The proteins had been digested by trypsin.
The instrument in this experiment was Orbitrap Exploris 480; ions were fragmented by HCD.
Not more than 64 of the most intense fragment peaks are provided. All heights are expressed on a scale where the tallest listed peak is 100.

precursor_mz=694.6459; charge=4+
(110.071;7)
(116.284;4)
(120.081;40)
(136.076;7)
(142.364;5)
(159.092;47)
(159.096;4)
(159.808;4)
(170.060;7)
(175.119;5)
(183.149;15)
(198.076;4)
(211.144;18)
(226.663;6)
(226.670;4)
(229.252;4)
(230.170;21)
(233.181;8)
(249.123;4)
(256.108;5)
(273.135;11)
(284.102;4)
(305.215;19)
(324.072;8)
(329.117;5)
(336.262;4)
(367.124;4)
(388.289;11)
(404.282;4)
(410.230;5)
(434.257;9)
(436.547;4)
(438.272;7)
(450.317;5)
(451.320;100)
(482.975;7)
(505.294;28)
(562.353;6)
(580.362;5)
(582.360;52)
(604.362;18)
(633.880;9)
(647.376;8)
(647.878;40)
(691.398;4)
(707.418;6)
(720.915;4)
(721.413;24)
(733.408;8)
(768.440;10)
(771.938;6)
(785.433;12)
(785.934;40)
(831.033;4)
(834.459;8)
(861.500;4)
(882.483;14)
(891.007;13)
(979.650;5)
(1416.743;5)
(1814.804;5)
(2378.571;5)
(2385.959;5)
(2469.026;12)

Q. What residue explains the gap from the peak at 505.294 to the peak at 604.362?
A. The peaks are 99.068 apart, matching valine (V) with residue mass 99.068.

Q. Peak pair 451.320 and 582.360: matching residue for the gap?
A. A residue mass of 131.040, that of methionine (M), matches the observed gap of 131.040.

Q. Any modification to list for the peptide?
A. Yes, it carries a TMTpro tag on the N-terminus, a TMTpro tag on K5 and a TMTpro tag on K15.

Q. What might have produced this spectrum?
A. [+304.2071]-EAVEK[+304.2071]EFEPLLNWMK[+304.2071]
Estimated probability: 99%

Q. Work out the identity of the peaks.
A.
- y1 +K[+304.2071], 451.320
- y2 +M, 582.360
- y3 +W, 768.440
- y4 +N, 882.483
- b1 +[+304.2071]-E, 434.257
- b2 +A, 505.294
- b3 +V, 604.362
- b4 +E, 733.408
- b6++ +K[+304.2071]E, 647.878
- b7++ +F, 721.413
- b8++ +E, 785.934
- b9++ +P, 834.459
- b10++ +L, 891.007
- internal PL-CO, 183.149
- internal PL, 211.144
- internal PLLN, 438.272
- internal EK[+304.2071], 562.353
- internal EK[+304.2071]E, 691.398
- imm F, 120.081
- imm W, 159.092
- cleaved tag, 305.215

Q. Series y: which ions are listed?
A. y1, y2, y3 and y4.

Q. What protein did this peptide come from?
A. Endoplasmin (HSP90B1, P14625), residues 609 to 623.